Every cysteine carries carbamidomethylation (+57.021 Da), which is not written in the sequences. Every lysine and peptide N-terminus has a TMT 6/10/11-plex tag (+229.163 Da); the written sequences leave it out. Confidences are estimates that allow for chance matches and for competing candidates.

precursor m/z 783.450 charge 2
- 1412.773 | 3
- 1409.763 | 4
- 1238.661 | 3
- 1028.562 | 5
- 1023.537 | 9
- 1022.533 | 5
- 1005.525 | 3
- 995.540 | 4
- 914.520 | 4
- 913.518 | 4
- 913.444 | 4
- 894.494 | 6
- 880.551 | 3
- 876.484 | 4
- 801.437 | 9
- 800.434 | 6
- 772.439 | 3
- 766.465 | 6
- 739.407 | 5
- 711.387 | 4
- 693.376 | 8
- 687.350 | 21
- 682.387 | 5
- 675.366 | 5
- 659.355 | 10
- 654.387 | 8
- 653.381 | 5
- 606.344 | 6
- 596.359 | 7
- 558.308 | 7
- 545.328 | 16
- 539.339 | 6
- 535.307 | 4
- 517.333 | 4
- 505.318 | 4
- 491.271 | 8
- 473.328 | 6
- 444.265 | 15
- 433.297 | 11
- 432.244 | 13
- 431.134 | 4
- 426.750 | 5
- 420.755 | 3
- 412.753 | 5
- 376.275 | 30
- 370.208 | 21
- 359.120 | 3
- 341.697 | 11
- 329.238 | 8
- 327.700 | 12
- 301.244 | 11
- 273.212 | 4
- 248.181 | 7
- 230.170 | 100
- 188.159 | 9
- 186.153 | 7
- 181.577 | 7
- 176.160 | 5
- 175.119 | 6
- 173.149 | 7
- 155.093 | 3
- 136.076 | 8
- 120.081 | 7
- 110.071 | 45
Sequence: VDNEILNYK
Certainty: almost certain, 99%
Modifications: only the fixed ones | Monoisotopic mass: 1564.8867 Da | Explained intensity: 42% | Cleavages seen: 8 of 8 | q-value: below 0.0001 | Protein match: Actin-binding LIM protein 3 (Ablim3, Q69ZX8) | Protein positions: 299-307 | Organism: Mus musculus
Labelled peaks:
Imm-Y 136.08
cleaved tag 230.17
a1 301.24
b1 329.24
int(DNE) 359.12
y1 376.28
b2 444.27
y2 539.34
b3 558.31
y3 653.38
a4 659.36
b4 687.35
y4 766.47
a5 772.44
b5 800.43
b6 913.52
b6 13C 914.52

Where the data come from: Sample origin: Mus musculus. Sample details: strain: C57BL/6J background; material: hippocampus; time: postnatal day 20; extract: total proteome (phospho-enrichment flow-through), high-pH reversed-phase fraction; tmt mix: 5 control and 5 Ndr1/2 double knockout hippocampi; fraction: high-pH fraction 4. Protease for the digest: trypsin. MS2 spectra: HCD, acquired on Orbitrap Eclipse.